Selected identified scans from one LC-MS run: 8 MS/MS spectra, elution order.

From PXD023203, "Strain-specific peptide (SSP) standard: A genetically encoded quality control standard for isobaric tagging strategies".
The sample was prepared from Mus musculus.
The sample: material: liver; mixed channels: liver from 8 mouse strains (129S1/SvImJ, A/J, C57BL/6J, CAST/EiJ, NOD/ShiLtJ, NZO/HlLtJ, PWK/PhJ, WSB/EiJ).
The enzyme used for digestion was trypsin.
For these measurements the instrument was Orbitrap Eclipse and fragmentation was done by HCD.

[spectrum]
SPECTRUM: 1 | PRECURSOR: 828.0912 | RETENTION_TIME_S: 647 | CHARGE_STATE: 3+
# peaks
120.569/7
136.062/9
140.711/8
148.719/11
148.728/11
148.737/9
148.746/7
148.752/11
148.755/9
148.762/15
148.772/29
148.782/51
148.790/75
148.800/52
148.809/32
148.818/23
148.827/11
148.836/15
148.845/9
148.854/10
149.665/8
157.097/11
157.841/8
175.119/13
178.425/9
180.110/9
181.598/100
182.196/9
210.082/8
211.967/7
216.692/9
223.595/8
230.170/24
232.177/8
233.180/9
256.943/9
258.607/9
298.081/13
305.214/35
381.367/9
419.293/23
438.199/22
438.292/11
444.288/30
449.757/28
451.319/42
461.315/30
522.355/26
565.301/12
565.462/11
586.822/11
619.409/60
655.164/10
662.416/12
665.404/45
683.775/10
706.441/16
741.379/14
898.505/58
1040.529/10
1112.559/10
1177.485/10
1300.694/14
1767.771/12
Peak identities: [(451.319, "y(1) +K[+304.2071]"), (522.355, "y(2) +A"), (619.409, "y(3) +P"), (706.441, "y(4) +S"), (1040.529, "y(7) +C[+57.0215]SS"), (461.315, "b(1) +[+304.2071]-R"), (898.505, "b(5)"), (449.757, "b(5)++"), (565.301, "b(8)++ +GSS"), (1112.559, "b(8)-NH3"), (438.199, "int. PPQD"), (305.214, "tag ion")]
Interpretation: [+304.2071]-RPPQDGSSAQNC[+57.0215]SSSPAK[+304.2071]
Posterior probability: 90%
Next best: n/a
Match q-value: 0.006 | Taxon: Mus musculus | Neutral mass: 2481.252 Da | Order taken from the database: P2-D5, G6-S8, A9-N11, C12-S14

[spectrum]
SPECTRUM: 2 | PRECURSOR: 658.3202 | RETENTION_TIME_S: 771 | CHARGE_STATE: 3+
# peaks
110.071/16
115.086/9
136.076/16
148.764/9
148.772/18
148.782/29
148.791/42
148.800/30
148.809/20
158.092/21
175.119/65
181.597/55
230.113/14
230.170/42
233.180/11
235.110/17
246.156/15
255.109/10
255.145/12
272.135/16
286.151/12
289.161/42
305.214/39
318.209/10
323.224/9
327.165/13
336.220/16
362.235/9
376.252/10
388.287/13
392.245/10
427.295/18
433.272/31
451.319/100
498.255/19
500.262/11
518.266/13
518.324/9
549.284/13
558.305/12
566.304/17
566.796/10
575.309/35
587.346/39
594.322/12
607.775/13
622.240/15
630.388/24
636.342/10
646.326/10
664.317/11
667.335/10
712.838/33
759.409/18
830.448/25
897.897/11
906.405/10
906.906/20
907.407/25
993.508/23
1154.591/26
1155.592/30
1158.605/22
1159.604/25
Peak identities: [(175.119, "y(1) +R"), (518.266, "y(4) +SQQ"), (646.326, "y(5) +Q"), (759.409, "y(6) +L"), (830.448, "y(7) +A"), (993.508, "y(8) +Y"), (575.309, "y(9)++ +R"), (712.838, "y(11)++ +C[+57.0215]D"), (549.284, "b(2) +[+304.2071]-ED"), (607.775, "b(7)++"), (664.317, "b(8)++ +L"), (158.092, "y(1)-NH3"), (286.151, "y(2)-NH3"), (500.262, "y(4)-H2O"), (566.304, "y(9)-H2O++"), (566.796, "y(9)-NH3++"), (136.076, "immonium Y"), (305.214, "tag ion")]
Interpretation: [+304.2071]-EDC[+57.0215]DRYALQSQQR
Posterior probability: 99%
Next best: n/a
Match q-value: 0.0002 | Taxon: Mus musculus | Neutral mass: 1971.939 Da | Order taken from the database: E1-D2, C3-D4, S10-Q12

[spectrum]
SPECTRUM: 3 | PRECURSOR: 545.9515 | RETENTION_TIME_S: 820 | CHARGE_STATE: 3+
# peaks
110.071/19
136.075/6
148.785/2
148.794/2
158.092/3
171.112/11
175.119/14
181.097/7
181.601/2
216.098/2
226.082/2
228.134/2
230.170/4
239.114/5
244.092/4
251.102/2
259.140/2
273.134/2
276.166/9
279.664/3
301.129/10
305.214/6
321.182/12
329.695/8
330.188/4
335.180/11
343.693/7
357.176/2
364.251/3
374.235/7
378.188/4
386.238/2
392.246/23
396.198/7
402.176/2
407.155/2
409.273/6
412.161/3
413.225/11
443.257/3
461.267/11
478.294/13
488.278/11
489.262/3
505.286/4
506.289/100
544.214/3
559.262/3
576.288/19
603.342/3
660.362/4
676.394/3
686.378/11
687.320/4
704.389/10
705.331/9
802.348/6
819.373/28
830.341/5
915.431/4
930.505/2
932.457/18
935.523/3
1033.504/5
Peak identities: [(175.119, "y(1) +R"), (276.166, "y(2) +T"), (413.225, "y(3) +H"), (576.288, "y(4) +Y"), (705.331, "y(5) +E"), (819.373, "y(6) +N"), (932.457, "y(7) +L"), (1033.504, "y(8) +T"), (392.246, "b(1) +[+304.2071]-S"), (506.289, "b(2) +N"), (603.342, "b(3) +P"), (704.389, "b(4) +T"), (158.092, "y(1)-NH3"), (259.140, "y(2)-NH3"), (396.198, "y(3)-NH3"), (559.262, "y(4)-NH3"), (687.320, "y(5)-H2O"), (802.348, "y(6)-NH3"), (915.431, "y(7)-NH3"), (488.278, "b(2)-H2O"), (489.262, "b(2)-NH3"), (686.378, "b(4)-H2O"), (364.251, "a(1)"), (478.294, "a(2)"), (676.394, "a(4)"), (216.098, "int. NE-CO"), (226.082, "int. NE-H2O"), (228.134, "int. LN"), (239.114, "int. HT"), (244.092, "int. NE"), (273.134, "int. YH-CO"), (301.129, "int. YH"), (357.176, "int. LNE"), (402.176, "int. YHT"), (407.155, "int. NEY"), (544.214, "int. NEYH"), (110.071, "immonium H"), (136.075, "immonium Y"), (305.214, "tag ion")]
Interpretation: [+304.2071]-SNPTLNEYHTR
Posterior probability: 99%
Next best: n/a
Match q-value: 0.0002 | Taxon: Mus musculus | Neutral mass: 1634.833 Da | Order taken from the database: none

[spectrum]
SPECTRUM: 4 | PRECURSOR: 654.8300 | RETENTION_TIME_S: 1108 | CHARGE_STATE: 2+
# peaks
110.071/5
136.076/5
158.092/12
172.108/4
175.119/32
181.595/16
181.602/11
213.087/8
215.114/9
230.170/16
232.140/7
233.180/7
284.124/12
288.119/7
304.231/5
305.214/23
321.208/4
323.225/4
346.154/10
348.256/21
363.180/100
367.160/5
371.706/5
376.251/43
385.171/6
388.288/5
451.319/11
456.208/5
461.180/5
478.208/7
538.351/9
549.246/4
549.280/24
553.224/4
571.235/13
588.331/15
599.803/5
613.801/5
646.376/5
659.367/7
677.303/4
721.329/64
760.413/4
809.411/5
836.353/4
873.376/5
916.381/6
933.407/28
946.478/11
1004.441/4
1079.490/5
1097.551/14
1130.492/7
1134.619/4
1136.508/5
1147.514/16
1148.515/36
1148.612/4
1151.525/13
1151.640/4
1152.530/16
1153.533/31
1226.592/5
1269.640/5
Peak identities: [(175.119, "y(1) +R"), (232.140, "y(2) +G"), (363.180, "y(3) +M"), (478.208, "y(4) +D"), (549.246, "y(5) +A"), (721.329, "y(7) +AT"), (836.353, "y(8) +D"), (933.407, "y(9) +P"), (376.251, "b(1) +[+304.2071]-A"), (588.331, "b(3) +PD"), (659.367, "b(4) +A"), (760.413, "b(5) +T"), (946.478, "b(7) +AD"), (158.092, "y(1)-NH3"), (215.114, "y(2)-NH3"), (346.154, "y(3)-NH3"), (461.180, "y(4)-NH3"), (916.381, "y(9)-NH3"), (348.256, "a(1)"), (213.087, "int. PD"), (284.124, "int. PDA"), (288.119, "int. DAT"), (385.171, "int. PDAT"), (456.208, "int. PDATA"), (571.235, "int. PDATAD"), (305.214, "tag ion")]
Interpretation: [+304.2071]-APDATADMGR
Posterior probability: 99%
Next best: n/a
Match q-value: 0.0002 | Taxon: Mus musculus | Neutral mass: 1307.645 Da | Order taken from the database: none

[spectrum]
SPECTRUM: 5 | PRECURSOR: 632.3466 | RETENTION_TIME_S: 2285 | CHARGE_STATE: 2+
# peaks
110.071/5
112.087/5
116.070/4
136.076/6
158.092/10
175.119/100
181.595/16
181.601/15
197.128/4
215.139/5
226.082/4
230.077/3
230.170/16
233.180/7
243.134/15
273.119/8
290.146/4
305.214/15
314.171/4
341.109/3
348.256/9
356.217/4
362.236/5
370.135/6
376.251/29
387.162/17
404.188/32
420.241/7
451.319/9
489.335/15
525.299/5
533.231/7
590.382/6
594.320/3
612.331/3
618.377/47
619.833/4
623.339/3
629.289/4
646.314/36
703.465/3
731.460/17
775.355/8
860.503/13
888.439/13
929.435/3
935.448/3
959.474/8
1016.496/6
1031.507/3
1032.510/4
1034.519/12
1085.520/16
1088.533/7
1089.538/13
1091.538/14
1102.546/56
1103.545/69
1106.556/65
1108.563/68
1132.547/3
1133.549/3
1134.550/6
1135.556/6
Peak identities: [(175.119, "y(1) +R"), (290.146, "y(2) +D"), (404.188, "y(3) +N"), (533.231, "y(4) +E"), (646.314, "y(5) +L"), (775.355, "y(6) +E"), (888.439, "y(7) +L"), (376.251, "b(1) +[+304.2071]-A"), (489.335, "b(2) +L"), (618.377, "b(3) +E"), (731.460, "b(4) +L"), (860.503, "b(5) +E"), (158.092, "y(1)-NH3"), (273.119, "y(2)-NH3"), (387.162, "y(3)-NH3"), (629.289, "y(5)-NH3"), (348.256, "a(1)"), (590.382, "a(3)"), (703.465, "a(4)"), (623.339, "precursor-H2O++"), (215.139, "int. LE-CO"), (230.077, "int. ND"), (243.134, "int. LE"), (356.217, "int. LEL"), (112.087, "immonium R-NH3"), (305.214, "tag ion")]
Interpretation: [+304.2071]-ALELENDR
Posterior probability: 99%
Next best: n/a
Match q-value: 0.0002 | Taxon: Mus musculus | Neutral mass: 1262.679 Da | Order taken from the database: none

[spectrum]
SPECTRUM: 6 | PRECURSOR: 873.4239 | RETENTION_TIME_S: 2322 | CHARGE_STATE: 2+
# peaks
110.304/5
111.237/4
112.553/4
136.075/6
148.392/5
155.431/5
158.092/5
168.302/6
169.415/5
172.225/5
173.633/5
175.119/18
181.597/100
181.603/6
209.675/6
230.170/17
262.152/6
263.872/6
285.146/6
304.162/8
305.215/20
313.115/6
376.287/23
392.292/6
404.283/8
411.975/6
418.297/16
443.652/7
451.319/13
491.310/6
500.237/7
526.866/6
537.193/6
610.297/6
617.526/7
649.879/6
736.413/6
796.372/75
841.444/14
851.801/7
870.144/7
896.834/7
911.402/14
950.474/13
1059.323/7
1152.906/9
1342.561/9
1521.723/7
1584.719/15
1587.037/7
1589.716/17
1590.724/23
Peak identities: [(175.119, "y(1) +R"), (262.152, "y(2) +S"), (610.297, "y(5) +AYN"), (796.372, "y(6) +W"), (911.402, "y(7) +D"), (1342.561, "y(11)"), (404.283, "b(1) +[+304.2071]-V"), (491.310, "b(2) +S"), (950.474, "b(6)"), (158.092, "y(1)-NH3"), (376.287, "a(1)"), (136.075, "immonium Y"), (305.215, "tag ion")]
Interpretation: [+304.2071]-VSSQEDWAYNSR
Posterior probability: 99%
Next best: n/a
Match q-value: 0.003 | Taxon: Mus musculus | Neutral mass: 1744.833 Da | Order taken from the database: S3-E5, A8-N10

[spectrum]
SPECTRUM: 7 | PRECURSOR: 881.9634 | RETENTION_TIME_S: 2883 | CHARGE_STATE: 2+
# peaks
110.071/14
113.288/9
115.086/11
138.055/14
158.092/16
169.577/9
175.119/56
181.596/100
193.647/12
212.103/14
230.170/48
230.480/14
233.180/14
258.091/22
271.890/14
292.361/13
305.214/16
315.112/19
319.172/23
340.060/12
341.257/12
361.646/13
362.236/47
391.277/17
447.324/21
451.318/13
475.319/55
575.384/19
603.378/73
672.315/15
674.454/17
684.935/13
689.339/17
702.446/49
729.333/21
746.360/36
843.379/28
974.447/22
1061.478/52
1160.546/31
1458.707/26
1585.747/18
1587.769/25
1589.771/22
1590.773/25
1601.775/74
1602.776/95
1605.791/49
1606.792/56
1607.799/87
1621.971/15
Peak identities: [(175.119, "y(1) +R"), (319.172, "y(3) +GS"), (689.339, "y(6) +PC[+57.0215]L"), (746.360, "y(7) +G"), (974.447, "y(9) +NN"), (1061.478, "y(10) +S"), (1160.546, "y(11) +V"), (362.236, "b(1) +[+304.2071]-G"), (475.319, "b(2) +I"), (603.378, "b(3) +Q"), (702.446, "b(4) +V"), (158.092, "y(1)-NH3"), (672.315, "y(6)-NH3"), (729.333, "y(7)-NH3"), (843.379, "y(8)-NH3"), (447.324, "a(2)"), (575.384, "a(3)"), (674.454, "a(4)"), (315.112, "int. GPC[+57.0215]"), (305.214, "tag ion")]
Interpretation: [+304.2071]-GIQVSNNGPC[+57.0215]LGSR
Posterior probability: 99%
Next best: n/a
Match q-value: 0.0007 | Taxon: Mus musculus | Neutral mass: 1761.912 Da | Order taken from the database: P9-L11, G12-S13

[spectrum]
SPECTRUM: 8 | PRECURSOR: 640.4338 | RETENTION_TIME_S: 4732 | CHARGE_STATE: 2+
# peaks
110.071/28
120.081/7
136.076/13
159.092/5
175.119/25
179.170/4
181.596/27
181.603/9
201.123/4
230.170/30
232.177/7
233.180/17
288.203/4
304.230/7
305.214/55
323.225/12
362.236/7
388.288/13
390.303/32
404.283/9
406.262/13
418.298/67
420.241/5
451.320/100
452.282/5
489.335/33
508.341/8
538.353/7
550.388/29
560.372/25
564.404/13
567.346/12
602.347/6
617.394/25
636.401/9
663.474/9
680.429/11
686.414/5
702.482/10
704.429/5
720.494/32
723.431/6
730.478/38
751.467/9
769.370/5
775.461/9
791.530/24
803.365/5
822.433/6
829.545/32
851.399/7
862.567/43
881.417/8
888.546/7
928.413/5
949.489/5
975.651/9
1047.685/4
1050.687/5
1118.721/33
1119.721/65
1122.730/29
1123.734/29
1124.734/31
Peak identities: [(451.320, "y(1) +K[+304.2071]"), (550.388, "y(2) +V"), (663.474, "y(3) +L"), (720.494, "y(4) +G"), (791.530, "y(5) +A"), (862.567, "y(6) +A"), (418.298, "b(1) +[+304.2071]-I"), (489.335, "b(2) +A"), (560.372, "b(3) +A"), (617.394, "b(4) +G"), (730.478, "b(5) +L"), (829.545, "b(6) +V"), (702.482, "y(4)-H2O"), (390.303, "a(1)"), (305.214, "tag ion")]
Interpretation: [+304.2071]-IAAGLVK[+304.2071]
Posterior probability: 98%
Next best: n/a
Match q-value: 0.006 | Taxon: Mus musculus | Neutral mass: 1278.853 Da | Order taken from the database: none